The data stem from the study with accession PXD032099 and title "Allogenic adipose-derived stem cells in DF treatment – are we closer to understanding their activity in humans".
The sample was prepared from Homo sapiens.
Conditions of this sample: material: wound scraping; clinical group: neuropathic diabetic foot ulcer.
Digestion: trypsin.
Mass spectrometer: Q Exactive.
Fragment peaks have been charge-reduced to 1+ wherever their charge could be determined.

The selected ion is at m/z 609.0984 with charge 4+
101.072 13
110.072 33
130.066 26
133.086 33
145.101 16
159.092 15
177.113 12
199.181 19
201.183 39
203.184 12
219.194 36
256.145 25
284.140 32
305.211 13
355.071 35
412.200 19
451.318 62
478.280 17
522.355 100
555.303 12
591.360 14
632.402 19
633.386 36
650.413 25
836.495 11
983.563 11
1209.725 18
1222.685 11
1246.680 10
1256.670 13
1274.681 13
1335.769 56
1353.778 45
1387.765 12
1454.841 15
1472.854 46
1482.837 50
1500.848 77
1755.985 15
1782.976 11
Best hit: ILGGHLDAK[iTRAQ8plex]GSFPWQAK[iTRAQ8plex], very strong, 99%
Calculated monoisotopic mass: 2432.3790 Da | Bond coverage: 9 of 16 | Measured neutral mass: 2432.364 Da | Stretches of unproven order: I1-H5, D7-K9, G10-S11
Annotation:
101.072 13 Imm-Q
110.072 33 Imm-H
130.066 26 n/a
133.086 33 n/a
145.101 16 n/a
159.092 15 Imm-W
177.113 12 n/a
199.181 19 a2+
201.183 39 n/a
203.184 12 n/a
219.194 36 n/a
256.145 25 int(PW-CO)
284.140 32 int(PW)
305.211 13 tag ion
355.071 35 n/a
412.200 19 int(PWQ)
451.318 62 y1+
478.280 17 b5+
522.355 100 y2+
555.303 12 n/a
591.360 14 b6+
632.402 19 y3-H2O+
633.386 36 y3-NH3+
650.413 25 y3+
836.495 11 y4+
983.563 11 n/a
1209.725 18 b9+
1222.685 11 n/a
1246.680 10 n/a
1256.670 13 n/a
1274.681 13 n/a
1335.769 56 b11-H2O+
1353.778 45 b11+
1387.765 12 n/a
1454.841 15 n/a
1472.854 46 a12+
1482.837 50 b12-H2O+
1500.848 77 b12+
1755.985 15 n/a
1782.976 11 n/a